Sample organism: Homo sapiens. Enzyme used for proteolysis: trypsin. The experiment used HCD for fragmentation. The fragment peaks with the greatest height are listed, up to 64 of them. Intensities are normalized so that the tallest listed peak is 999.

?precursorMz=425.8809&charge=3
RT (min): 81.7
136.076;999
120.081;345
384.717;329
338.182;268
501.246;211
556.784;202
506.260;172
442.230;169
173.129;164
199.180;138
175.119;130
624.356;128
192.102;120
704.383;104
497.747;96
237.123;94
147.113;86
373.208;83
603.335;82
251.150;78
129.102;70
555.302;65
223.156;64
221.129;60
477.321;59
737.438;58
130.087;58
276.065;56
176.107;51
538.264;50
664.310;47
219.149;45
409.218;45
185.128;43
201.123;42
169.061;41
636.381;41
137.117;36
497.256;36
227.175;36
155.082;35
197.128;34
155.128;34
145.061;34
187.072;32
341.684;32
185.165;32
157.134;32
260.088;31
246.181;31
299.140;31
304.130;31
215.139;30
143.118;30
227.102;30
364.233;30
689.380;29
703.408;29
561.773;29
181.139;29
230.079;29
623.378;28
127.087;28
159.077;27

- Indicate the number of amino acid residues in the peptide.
  10 amino acid residues.

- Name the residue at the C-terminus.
  R = arginine.

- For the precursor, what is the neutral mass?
  A neutral mass of 1274.621 Da follows from (m/z − 1.00728) × 3.

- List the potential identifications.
  YTQN(+0.98)GRPWPR
Estimated probability: 0.99
Other possibilities: none in contention

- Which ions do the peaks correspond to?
  Imm-Y: 136.076
y1: 175.119
a2: 237.123
y6^2+: 384.717
y7^2+: 442.230
y8-NH3^2+: 497.747
y8^2+: 506.260
y4: 555.302
y9^2+: 556.784